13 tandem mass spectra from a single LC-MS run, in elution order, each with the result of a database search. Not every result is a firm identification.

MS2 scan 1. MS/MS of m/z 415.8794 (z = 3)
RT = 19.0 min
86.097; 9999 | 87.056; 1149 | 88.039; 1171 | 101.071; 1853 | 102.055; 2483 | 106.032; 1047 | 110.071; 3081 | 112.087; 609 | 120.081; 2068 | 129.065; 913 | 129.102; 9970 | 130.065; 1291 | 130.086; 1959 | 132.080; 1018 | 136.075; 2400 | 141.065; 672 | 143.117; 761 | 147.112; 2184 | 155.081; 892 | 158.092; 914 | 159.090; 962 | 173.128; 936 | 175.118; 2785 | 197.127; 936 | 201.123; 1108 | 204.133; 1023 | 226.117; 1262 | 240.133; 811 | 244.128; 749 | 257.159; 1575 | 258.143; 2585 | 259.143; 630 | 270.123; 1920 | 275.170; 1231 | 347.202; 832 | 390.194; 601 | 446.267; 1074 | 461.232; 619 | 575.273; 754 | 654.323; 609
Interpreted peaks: 147.112 [y1 +K], 275.170 [y2 +Q], 390.194 [y3 +D], 461.232 [y4 +A], 575.273 [y5 +N], 129.102 [y1-H2O], 130.086 [y1-NH3], 257.159 [y2-H2O], 258.143 [y2-NH3], 654.323 [b5-NH3], 101.071 [a1], 86.097 [imm L/I], 87.056 [imm N], 88.039 [imm D], 159.090 [imm W]
Proposed peptides:
1. QWDKLNADQK: firm

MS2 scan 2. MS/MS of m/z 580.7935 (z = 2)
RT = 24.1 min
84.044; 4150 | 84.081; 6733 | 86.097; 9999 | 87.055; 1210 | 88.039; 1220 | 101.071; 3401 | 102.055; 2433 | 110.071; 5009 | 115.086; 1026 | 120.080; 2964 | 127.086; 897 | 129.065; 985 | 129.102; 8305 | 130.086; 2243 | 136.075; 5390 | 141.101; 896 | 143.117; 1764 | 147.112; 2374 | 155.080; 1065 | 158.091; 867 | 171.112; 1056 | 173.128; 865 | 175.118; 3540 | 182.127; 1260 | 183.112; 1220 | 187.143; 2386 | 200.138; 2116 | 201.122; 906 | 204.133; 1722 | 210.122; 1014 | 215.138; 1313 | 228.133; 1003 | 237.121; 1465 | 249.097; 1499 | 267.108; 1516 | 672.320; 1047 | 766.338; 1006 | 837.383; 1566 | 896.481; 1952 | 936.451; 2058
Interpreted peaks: nothing assigned
Proposed peptides: unidentified

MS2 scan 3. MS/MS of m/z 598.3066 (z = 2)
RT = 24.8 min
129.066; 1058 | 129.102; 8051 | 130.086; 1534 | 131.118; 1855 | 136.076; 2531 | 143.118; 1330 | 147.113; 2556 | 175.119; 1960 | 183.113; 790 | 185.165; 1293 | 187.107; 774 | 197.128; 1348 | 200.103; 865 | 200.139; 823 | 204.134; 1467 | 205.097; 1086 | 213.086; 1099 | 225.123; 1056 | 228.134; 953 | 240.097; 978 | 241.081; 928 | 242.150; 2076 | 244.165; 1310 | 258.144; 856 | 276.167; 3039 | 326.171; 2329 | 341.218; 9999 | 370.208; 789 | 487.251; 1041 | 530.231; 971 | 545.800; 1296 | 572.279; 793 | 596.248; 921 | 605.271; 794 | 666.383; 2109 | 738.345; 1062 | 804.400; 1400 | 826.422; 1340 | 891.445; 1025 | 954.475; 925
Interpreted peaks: 147.113 [y1 +K], 244.165 [y2 +P], 341.218 [y3 +P], 666.383 [y6 +PID], 826.422 [y7 +C[Carbamidomethyl]], 954.475 [y8 +Q], 242.150 [b2 +LQ], 370.208 [b3 +Q], 530.231 [b4 +C[Carbamidomethyl]], 129.102 [y1-H2O], 130.086 [y1-NH3], 276.167 [y5-H2O++], 225.123 [b2-NH3], 213.086 [int(DP)], 326.171 [int(PID)]
Proposed peptides:
1. LQQC[Carbamidomethyl]PIDPPK: fair

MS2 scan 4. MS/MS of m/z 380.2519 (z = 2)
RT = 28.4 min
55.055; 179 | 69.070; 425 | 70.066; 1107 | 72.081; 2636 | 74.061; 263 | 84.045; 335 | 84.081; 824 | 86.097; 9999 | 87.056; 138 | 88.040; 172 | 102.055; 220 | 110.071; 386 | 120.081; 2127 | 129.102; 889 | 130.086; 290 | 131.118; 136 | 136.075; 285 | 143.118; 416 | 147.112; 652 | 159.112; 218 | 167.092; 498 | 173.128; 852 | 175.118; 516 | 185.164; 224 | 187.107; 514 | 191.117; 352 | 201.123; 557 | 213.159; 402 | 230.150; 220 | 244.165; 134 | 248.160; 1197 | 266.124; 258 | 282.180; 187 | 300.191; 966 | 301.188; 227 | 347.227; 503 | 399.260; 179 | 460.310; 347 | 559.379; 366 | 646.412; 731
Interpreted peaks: 147.112 [y1 +K], 248.160 [y2 +T], 347.227 [y3 +V], 460.310 [y4 +L], 559.379 [y5 +V], 646.412 [y6 +S], 201.123 [b2 +IS], 300.191 [b3 +V], 129.102 [y1-H2O], 130.086 [y1-NH3], 230.150 [y2-H2O], 282.180 [b3-H2O], 173.128 [a2], 159.112 [int(SV-CO)], 185.164 [int(VL-CO)], 187.107 [int(SV)], 213.159 [int(VL)], 399.260 [int(SVLV)], 72.081 [imm V], 74.061 [imm T], 84.081 [imm K-NH3], 86.097 [imm L/I]
Proposed peptides:
1. ISVLVTK: good

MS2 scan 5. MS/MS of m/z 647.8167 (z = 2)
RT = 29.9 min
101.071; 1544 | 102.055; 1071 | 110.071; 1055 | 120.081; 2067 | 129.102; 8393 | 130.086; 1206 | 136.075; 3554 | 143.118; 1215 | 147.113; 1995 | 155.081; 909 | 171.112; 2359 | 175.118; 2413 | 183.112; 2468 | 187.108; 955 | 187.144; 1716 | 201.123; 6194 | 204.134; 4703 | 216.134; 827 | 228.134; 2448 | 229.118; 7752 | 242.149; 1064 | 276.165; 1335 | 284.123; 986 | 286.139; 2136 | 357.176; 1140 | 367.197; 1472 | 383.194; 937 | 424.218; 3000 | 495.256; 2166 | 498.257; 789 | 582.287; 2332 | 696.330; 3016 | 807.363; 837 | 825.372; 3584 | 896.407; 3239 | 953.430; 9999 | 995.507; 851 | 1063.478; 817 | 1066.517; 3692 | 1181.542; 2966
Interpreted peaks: nothing assigned
Proposed peptides: not identified

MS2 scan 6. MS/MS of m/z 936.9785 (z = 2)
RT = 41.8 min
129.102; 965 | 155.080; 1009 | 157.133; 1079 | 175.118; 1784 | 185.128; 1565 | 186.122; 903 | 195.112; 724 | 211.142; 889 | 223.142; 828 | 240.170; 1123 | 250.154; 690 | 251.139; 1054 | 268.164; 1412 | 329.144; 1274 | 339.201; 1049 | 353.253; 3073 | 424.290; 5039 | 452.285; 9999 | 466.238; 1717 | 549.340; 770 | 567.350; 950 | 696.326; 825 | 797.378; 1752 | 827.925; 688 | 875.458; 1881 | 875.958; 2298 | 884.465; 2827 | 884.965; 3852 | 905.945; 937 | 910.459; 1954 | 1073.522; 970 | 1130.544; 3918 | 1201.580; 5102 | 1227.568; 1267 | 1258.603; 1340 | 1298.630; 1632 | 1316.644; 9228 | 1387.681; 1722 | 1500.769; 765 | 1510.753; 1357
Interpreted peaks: nothing assigned
Proposed peptides: no peptide assigned

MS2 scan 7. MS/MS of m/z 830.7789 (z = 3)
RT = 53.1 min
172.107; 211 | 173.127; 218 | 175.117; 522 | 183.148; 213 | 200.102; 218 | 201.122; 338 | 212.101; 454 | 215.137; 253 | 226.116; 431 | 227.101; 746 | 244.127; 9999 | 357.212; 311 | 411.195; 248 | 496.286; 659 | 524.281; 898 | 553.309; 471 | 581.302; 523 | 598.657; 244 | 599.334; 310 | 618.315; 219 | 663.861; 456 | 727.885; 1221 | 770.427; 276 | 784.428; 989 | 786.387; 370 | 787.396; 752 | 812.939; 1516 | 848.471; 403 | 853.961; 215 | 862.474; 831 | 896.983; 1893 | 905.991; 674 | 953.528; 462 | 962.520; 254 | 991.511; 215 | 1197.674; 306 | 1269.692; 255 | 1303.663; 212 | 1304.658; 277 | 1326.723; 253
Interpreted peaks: nothing assigned
Proposed peptides: not identified

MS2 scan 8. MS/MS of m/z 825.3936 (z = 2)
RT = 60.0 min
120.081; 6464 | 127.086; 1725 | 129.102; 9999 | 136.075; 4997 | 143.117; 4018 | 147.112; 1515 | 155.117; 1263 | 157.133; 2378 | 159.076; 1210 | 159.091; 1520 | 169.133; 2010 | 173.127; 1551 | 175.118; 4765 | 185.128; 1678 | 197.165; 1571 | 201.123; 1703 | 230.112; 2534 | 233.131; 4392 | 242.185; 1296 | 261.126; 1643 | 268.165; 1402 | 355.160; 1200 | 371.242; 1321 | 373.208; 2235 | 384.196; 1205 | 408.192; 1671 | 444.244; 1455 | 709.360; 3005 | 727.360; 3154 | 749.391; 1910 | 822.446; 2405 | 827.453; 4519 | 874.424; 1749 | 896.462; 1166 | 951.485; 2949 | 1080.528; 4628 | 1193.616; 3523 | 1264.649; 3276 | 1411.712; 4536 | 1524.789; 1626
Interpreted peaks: nothing assigned
Proposed peptides: unidentified

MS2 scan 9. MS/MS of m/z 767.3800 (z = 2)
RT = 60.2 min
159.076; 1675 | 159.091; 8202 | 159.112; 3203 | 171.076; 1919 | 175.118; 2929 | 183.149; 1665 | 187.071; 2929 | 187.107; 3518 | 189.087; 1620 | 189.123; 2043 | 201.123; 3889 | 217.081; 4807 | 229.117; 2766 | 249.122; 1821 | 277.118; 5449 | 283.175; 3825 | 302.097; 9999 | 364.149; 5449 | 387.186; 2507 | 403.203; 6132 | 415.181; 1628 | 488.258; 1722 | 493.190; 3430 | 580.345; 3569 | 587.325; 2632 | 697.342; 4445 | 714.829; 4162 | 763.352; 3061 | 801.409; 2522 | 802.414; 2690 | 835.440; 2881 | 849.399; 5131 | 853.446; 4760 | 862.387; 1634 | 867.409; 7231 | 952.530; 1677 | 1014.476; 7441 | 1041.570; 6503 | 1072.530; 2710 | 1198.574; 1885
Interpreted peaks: 189.123 [y2 +VA], 1041.570 [y10], 217.081 [b2 +TD], 364.149 [b3 +F], 493.190 [b4 +E], 862.387 [b8], 1072.530 [b10 +PI], 189.087 [a2], 283.175 [int(PGK)], 580.345 [int(PGKSPI)], 159.091 [imm W]
Proposed peptides:
1. TDFEPGKSPIWSVA: fair

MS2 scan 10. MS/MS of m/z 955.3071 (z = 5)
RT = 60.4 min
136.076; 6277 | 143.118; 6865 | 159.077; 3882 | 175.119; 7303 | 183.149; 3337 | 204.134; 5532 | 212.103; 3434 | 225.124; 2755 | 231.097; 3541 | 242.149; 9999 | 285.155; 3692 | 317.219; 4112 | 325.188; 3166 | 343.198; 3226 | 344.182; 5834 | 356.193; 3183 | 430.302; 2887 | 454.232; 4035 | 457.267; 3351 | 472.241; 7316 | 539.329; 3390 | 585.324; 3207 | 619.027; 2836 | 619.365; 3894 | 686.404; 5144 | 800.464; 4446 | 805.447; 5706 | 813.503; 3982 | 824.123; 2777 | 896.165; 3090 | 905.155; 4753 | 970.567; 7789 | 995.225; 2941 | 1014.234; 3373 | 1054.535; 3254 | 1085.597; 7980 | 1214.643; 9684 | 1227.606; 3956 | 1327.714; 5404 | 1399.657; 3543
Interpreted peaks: nothing assigned
Proposed peptides: unidentified

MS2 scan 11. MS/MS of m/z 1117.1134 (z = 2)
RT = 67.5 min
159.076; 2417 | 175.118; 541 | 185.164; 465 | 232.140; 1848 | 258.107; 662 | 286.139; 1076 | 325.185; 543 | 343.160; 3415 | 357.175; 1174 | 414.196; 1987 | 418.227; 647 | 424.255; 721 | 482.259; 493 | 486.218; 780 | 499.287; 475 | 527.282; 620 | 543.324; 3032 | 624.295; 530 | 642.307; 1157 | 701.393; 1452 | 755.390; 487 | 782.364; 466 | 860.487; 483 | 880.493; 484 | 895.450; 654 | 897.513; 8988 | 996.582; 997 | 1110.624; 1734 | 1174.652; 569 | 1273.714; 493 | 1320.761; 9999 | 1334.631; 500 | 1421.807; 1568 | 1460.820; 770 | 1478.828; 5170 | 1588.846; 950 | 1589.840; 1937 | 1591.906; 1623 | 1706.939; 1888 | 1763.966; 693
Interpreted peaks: nothing assigned
Proposed peptides: none found

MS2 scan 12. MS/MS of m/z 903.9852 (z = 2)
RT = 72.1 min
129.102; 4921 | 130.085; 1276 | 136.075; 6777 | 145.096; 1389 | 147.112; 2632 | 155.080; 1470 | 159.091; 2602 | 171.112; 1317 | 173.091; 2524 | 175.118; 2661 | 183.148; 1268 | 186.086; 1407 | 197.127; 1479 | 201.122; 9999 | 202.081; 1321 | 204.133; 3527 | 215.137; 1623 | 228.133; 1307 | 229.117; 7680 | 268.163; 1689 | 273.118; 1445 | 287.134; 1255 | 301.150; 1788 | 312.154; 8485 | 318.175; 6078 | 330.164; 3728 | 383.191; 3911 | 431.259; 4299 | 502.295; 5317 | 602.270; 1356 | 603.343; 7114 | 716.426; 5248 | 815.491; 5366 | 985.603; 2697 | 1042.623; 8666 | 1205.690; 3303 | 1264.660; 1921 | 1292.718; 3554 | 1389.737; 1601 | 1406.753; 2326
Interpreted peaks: nothing assigned
Proposed peptides: none found

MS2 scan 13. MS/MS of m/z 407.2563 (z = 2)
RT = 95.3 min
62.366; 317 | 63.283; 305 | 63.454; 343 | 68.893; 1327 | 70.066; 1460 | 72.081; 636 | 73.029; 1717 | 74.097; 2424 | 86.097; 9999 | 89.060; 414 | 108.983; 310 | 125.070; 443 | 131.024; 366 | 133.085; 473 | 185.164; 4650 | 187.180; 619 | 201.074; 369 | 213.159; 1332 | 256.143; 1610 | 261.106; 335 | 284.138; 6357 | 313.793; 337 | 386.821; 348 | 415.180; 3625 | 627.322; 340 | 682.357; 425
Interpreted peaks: nothing assigned
Proposed peptides: unknown

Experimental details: Sample organism: Phaeodactylum tricornutum. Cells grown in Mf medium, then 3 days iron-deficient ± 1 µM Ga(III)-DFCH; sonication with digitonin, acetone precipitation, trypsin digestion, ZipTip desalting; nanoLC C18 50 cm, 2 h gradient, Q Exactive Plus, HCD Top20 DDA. Sample details: material: cells. Digestion was done with trypsin. Data acquired on Q Exactive Plus.